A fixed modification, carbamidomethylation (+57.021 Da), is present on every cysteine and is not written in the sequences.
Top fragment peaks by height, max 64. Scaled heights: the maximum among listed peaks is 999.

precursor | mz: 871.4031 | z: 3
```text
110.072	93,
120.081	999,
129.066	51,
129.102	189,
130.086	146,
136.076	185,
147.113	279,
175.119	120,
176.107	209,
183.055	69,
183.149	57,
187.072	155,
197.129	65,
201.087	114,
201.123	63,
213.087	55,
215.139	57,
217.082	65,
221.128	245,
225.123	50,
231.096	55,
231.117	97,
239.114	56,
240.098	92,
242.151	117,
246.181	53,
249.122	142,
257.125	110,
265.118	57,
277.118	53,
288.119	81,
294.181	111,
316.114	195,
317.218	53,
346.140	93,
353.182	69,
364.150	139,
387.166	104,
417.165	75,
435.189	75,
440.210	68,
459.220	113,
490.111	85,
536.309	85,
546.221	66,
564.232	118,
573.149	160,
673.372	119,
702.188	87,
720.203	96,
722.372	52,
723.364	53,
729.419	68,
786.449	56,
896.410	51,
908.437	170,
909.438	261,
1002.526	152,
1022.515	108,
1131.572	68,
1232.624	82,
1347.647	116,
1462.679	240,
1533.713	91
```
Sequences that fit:
1) FTDAEIQQFANDTESELHELFK (90%)
Monoisotopic mass: 2611.2078 Da
Error: -7.8 ppm
Share of listed intensity explained: 59%
Peak assignments: 147.113 (y1 +K), 294.181 (y2 +F), 536.309 (y4 +EL), 673.372 (y5 +H), 786.449 (y6 +L), 1002.526 (y8 +SE), 1131.572 (y9 +E), 1232.624 (y10 +T), 1347.647 (y11 +D), 249.122 (b2 +FT), 364.150 (b3 +D), 435.189 (b4 +A), 564.232 (b5 +E), 129.102 (y1-18), 130.086 (y1-17), 231.117 (b2-18), 346.140 (b3-18), 546.221 (b5-18), 221.128 (a2), 187.072 (int(DA)), 201.087 (int(AE)), 213.087 (int(TE-18)), 217.082 (int(TD)), 231.096 (int(TE)), 242.151 (int(IQ)), 257.125 (int(QQ)), 288.119 (int(TDA)), 316.114 (int(DAE)), 417.165 (int(TDAE)), 110.072 (imm. H), 120.081 (imm. F)

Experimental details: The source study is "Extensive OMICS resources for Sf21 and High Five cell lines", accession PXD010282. Species in the dataset: Spodoptera frugiperda and Trichoplusia ni. Proteolytic enzyme: trypsin. Fragments with a clear isotope pattern were recalculated as singly charged ions.